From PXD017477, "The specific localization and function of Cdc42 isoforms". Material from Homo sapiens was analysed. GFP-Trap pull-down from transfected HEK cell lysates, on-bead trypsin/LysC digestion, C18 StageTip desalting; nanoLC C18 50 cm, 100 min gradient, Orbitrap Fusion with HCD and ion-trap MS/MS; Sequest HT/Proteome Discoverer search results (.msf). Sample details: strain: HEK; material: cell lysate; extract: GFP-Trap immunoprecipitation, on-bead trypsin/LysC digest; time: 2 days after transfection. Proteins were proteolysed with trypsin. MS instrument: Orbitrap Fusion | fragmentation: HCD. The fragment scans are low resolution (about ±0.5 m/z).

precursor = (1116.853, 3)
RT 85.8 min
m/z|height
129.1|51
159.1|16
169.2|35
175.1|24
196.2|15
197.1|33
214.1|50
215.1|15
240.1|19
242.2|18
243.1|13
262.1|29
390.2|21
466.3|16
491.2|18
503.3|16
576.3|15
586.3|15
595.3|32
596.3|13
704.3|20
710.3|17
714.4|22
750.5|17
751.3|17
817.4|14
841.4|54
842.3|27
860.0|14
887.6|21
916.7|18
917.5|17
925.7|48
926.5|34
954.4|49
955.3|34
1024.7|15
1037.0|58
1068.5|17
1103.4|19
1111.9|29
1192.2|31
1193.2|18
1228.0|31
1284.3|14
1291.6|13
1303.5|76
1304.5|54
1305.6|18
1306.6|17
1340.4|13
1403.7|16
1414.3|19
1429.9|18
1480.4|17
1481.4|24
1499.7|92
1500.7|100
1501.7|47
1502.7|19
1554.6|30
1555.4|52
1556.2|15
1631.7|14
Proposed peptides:
#1 FNQTYQLAHGTAEEKMPVWYIMDEFGSR (0.99)
Modifications: none | Molecular formula: C151H218N38O45S2 | Calculated monoisotopic mass: 3347.5380 Da | Explained intensity: 50% | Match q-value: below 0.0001 | Protein: Tubulin--tyrosine ligase-like protein 12 (TTLL12, Q14166) | Residues: 173-200 | Taxon: Homo sapiens | Measured neutral mass: 3347.537 Da
Labelled peaks:
W immonium	159.1
y(1)	175.1
y(2) or b(2)	262.1
b(3)	390.2
y(4)	466.3
b(4)	491.2
y(5)	595.3
y(5) M+1	596.3
y(6)	710.3
y(12)^2+	750.5
y(7)	841.4
y(7) M+1	842.3
b(15)^2+	860.0
b(16)^2+	925.7
y(8)	954.4
y(8) M+1	955.3
b(9)	1103.4
y(20)^2+	1192.2
y(21)^2+	1228.0
y(22)^2+	1284.3
y(10)	1303.5
y(10) M+1	1304.5
y(24)^2+	1429.9
y(25)^2+	1480.4
y(12)	1499.7
y(12) M+1	1500.7